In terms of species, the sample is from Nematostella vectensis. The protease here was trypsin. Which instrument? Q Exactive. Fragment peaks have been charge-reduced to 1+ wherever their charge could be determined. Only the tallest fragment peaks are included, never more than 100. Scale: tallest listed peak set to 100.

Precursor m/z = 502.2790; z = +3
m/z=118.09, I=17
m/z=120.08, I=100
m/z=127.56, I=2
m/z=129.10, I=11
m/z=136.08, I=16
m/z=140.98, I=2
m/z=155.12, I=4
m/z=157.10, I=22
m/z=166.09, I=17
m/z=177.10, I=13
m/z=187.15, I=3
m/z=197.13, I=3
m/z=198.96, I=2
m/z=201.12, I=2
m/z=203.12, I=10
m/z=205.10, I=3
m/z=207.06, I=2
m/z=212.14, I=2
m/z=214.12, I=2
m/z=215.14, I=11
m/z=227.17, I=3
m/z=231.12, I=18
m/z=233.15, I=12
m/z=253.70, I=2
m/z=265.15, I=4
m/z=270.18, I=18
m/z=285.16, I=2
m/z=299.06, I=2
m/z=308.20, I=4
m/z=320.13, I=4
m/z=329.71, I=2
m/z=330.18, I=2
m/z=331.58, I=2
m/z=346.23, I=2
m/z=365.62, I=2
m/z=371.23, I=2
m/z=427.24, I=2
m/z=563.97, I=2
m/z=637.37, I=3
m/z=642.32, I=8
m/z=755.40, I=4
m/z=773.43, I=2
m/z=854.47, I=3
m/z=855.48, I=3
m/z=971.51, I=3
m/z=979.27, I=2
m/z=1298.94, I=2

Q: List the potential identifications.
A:
* VMVPPLYGNIVGFV, secure, 99%

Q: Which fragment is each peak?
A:
118.09,y1
265.15,y2
231.12,b2
330.18,b3
427.24,b4
637.37,b6
971.51,b9
203.12,a2
129.10,int. VG-CO
157.10,int. VG
177.10,int. GF-CO
197.13,int. VP
205.10,int. GF
270.18,int. IVG
285.16,int. GNI
308.20,int. PPL
642.32,int. PPLYGN
120.08,imm(F)
136.08,imm(Y)

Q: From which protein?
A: FAS1 domain-containing protein (NEMVEDRAFT_v1g957, A7SGF8), residues 143 to 156.

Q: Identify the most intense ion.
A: m/z: 120.08 | Ion: imm(F) | Description: the immonium ion of phenylalanine

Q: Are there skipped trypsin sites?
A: None.